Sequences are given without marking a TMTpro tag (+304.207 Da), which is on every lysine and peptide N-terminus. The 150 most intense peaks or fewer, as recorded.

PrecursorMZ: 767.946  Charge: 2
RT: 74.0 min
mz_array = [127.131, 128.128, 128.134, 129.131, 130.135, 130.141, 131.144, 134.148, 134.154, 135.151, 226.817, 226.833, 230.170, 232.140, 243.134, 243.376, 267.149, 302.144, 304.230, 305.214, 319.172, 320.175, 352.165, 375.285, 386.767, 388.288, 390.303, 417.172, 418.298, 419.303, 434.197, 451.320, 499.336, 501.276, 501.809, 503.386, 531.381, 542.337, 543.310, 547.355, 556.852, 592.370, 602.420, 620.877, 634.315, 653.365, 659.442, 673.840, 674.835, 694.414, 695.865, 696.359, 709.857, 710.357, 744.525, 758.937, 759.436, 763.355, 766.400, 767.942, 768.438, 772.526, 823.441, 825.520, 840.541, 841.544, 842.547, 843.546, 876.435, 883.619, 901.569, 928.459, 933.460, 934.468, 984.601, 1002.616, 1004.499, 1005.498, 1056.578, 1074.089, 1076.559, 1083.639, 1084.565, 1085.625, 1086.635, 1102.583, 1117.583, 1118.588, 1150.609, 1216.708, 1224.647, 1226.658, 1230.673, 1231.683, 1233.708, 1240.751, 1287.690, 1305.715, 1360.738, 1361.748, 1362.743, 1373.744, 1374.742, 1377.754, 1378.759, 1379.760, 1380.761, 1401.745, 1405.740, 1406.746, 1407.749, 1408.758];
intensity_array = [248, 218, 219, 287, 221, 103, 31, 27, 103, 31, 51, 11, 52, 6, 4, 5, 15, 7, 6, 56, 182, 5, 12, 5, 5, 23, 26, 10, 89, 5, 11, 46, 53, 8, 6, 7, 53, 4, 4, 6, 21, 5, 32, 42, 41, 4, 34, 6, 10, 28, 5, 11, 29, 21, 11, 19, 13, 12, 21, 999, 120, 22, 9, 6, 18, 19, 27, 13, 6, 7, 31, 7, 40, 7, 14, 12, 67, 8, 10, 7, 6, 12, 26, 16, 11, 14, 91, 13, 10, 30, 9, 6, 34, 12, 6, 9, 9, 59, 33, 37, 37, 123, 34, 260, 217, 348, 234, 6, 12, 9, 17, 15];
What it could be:
* LIAGLETVDSGR (0.90)
Formula: C60[13C]7H116N16[15N]2O22 | Monoisotopic mass: 1533.8687 Da | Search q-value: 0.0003 | Precursor neutral mass: 1533.877 Da | Order not shown by the fragments: G11-R12
Fragment annotation:
232.140	y2
319.172	y3
434.197	y4
634.315	y6
763.355	y7
876.435	y8
933.460	y9
1004.499	y10
1117.583	y11
418.298	b1
531.381	b2
602.420	b3
659.442	b4
772.526	b5
901.569	b6
1002.616	b7
1216.708	b9
302.144	y3-NH3
417.172	y4-NH3
984.601	b7-H2O
390.303	a1
503.386	a2
744.525	a5
758.937	precursor-H2O 2+
767.942	precursor 2+
305.214	cleaved tag
127.131	reporter
128.128	reporter
128.134	reporter
129.131	reporter
130.135	reporter
130.141	reporter
131.144	reporter
134.148	reporter
134.154	reporter
135.151	reporter
320.175	y3 13C
419.303	b1 13C
759.436	precursor-H2O 2+ 13C
768.438	precursor 2+ 13C
934.468	y9 13C
1005.498	y10 13C
1118.588	y11 13C

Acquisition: The proteins had been digested by trypsin. Which instrument? Orbitrap Fusion Lumos.